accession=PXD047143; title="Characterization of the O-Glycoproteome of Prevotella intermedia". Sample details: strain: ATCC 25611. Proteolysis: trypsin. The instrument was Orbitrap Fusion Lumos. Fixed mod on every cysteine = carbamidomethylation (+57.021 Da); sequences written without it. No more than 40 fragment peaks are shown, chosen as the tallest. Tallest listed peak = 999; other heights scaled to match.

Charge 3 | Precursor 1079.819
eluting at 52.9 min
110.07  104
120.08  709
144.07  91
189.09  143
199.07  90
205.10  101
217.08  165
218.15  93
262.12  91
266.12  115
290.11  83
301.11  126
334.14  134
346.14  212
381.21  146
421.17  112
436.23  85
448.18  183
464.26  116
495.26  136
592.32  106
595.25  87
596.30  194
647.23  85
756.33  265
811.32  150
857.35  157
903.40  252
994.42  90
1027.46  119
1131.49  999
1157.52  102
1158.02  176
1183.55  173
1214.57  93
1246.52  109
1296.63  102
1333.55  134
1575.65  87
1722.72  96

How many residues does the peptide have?
The peptide has 28 residues.

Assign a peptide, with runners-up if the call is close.
DTFGENFIGVGIHQFNQSDPMFCTNYAK
Probability: 0.99
Could also be: none found

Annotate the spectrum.
y2	218.15
y3	381.21
y4	495.26
y5	596.30
y6	756.33
y7	903.40
y9	1131.49
y10	1246.52
y11	1333.55
y13	1575.65
y14	1722.72
y16^2	994.42
y20^2	1157.52
b2	217.08
b4	421.17
b7	811.32
b2-H2O	199.07
b3-H2O	346.14
b6-NH3	647.23
a2	189.09
int FG	205.10
int NF	262.12
int HQ	266.12
int GEN	301.11
int FGE	334.14
int GIHQ	436.23
int FGEN	448.18
H immonium	110.07
F immonium	120.08
y20^2 13C	1158.02

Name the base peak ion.
m/z 1131.49 is assigned as y9, that is, the last 9 residues (PMFCTNYAK), charge 1+.

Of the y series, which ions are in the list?
y2, y3, y4, y5, y6, y7, y9, y10, y11, y13, y14, y16 and y20.

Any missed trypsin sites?
Count: 0.

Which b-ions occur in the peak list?
b2, b4 and b7.